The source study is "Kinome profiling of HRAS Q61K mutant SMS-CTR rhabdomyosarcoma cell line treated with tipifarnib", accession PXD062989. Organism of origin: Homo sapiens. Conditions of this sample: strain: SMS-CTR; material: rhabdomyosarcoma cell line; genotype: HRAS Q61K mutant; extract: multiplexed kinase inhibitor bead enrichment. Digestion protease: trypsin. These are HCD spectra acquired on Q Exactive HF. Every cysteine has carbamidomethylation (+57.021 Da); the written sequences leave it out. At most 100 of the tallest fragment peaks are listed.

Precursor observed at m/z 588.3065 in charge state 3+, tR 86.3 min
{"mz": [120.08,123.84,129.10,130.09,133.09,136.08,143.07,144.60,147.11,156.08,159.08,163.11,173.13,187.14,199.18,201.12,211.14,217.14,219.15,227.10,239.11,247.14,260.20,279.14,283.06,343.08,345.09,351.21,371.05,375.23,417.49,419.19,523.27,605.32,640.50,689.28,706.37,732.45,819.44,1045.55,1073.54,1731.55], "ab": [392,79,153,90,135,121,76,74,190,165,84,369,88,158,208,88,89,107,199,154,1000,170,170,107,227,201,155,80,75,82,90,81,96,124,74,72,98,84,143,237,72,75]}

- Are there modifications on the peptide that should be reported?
  No, there is none to report.

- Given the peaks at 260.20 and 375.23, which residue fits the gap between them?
  The residue matching the gap of 115.03 is aspartate (D), residue mass 115.03.

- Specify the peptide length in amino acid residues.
  It contains 16 residues.

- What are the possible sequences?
  VFVGDLSPEITTEDIK
Probability: 99%
Next best: none

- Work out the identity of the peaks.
  147.11 y1
260.20 y2
375.23 y3
605.32 y5
706.37 y6
819.44 y7
1045.55 y9
523.27 y9^2
247.14 b2
129.10 y1-H2O
130.09 y1-NH3
219.15 a2
419.19 int FVGD
120.08 imm(F)

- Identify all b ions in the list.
  b2.

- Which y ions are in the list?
  y1, y2, y3, y5, y6, y7 and y9.

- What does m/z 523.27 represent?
  The signal at m/z 523.27 is annotated y9^2: the last 9 residues (PEITTEDIK), charge 2+.

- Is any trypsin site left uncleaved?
  It has none.